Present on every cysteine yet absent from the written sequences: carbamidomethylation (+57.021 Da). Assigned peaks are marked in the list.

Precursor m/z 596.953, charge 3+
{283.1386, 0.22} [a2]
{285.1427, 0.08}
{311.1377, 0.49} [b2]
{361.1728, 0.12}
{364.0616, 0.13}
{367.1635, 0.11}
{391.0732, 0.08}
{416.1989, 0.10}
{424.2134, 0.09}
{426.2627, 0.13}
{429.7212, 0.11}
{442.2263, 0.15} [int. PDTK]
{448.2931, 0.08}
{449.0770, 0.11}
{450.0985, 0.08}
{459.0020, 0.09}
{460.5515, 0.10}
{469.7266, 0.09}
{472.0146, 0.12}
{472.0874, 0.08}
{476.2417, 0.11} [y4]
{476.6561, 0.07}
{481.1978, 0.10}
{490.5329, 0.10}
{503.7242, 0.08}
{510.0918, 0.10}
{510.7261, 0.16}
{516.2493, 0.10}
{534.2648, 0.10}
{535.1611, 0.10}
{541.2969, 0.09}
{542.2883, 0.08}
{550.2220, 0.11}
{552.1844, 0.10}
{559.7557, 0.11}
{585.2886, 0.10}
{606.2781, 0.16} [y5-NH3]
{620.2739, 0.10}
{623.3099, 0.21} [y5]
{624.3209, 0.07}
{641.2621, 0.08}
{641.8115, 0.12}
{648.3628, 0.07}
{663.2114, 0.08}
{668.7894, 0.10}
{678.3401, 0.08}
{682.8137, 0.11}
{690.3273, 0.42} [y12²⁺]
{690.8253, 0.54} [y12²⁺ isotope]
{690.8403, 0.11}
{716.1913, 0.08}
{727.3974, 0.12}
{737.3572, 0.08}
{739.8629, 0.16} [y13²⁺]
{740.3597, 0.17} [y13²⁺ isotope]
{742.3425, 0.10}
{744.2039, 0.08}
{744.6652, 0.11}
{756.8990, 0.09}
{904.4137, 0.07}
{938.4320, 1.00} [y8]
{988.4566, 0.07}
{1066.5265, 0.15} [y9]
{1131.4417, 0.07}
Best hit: FYVPDTKPSMFDVSR
P(correct): 0.99
Molecular formula: C82H121N19O24S
Calculated monoisotopic mass: 1787.8553 Da
Precursor neutral mass: 1787.837 Da
Specificity: one end was not made by the enzyme

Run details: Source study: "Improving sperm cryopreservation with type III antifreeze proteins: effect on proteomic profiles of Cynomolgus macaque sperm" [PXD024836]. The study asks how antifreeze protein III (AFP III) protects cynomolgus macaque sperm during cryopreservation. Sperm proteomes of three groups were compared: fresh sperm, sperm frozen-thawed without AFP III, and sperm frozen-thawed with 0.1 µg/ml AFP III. Conditions of this sample: organism: Macaca fascicularis; material: sperm. Proteins were proteolysed with trypsin. The instrument used was timsTOF Pro.